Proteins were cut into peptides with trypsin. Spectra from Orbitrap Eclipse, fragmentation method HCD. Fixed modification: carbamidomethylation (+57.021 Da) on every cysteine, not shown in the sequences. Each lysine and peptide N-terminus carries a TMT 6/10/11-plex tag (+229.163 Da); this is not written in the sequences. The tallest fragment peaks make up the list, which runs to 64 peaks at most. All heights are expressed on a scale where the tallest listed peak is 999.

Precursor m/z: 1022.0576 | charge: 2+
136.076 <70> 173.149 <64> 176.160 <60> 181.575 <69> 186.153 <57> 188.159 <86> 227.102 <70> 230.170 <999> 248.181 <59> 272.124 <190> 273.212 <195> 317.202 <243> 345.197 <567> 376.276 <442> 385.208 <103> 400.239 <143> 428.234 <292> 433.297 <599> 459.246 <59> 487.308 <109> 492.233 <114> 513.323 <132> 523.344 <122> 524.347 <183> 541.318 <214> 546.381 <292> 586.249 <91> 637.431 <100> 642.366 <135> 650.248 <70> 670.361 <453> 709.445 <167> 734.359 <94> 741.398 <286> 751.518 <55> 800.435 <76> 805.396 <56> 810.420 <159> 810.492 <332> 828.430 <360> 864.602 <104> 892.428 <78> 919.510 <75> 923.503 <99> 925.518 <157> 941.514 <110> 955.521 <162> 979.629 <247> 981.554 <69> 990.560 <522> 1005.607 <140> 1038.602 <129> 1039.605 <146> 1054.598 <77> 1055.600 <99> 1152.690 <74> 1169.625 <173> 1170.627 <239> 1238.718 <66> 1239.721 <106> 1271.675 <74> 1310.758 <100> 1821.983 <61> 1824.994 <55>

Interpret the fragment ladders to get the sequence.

Precursor record: m/z 1022.0576 | charge 2+ | neutral mass 2042.101 Da.

Beginning at water plus a proton (19.018), read the y ions from the C-terminus:
y1 376.276: +357.258 = K(+229.16)
y2 433.297: +57.021 = G
y3 546.381: +113.084 = L/I
y4 709.445: +163.064 = Y
y5 810.492: +101.047 = T
y6 925.518: +115.026 = D
y7 1038.602: +113.084 = L/I
y9 1238.718: +200.116 = a gap that may be L/I + S, or T + V (this step gives no order)
MH+ exceeds the last y ion by 804.39, corresponding to residues not identified by this step

Reading the b ions from the N-terminus, with a proton (1.007) as the start:
b1 345.197: +344.190 = D with the terminal +229.16
b2 492.233: +147.036 = M(+15.99)
b4 734.359: +242.126 = a gap that may be E + L/I (this step gives no order)
b5 805.396: +71.037 = A
b6 892.428: +87.032 = S

Across the two ladders, b 892.428 to the complement of y 1038.602: 113.09 = L/I

Partial sequence: DM(ox)<242.126>ASLLDTYLGK. I and L are not distinguished.

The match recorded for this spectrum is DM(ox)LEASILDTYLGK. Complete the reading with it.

Gap 242.126 -> LE (242.127)
Calculated mass 2042.101 Da; observed 2042.101 Da.

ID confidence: 99%
Peaks accounted for: {"y1": 376.276, "y2": 433.297, "y3": 546.381, "y4": 709.445, "y5": 810.492, "y6": 925.518, "y7": 1038.602, "y9": 1238.718, "b1": 345.197, "b2": 492.233, "b4": 734.359, "b5": 805.396, "b6": 892.428, "b2-CH4SO": 428.234, "b3-CH4SO": 541.318, "b4-CH4SO": 670.361, "b5-CH4SO": 741.398, "b6-CH4SO": 828.430, "b7-CH4SO": 941.514, "b8-CH4SO": 1054.598, "b9-CH4SO": 1169.625, "a1": 317.202, "immonium Y": 136.076, "cleaved tag": 230.170, "y7 isotope": 1039.605, "b8-CH4SO isotope": 1055.600, "b9-CH4SO isotope": 1170.627}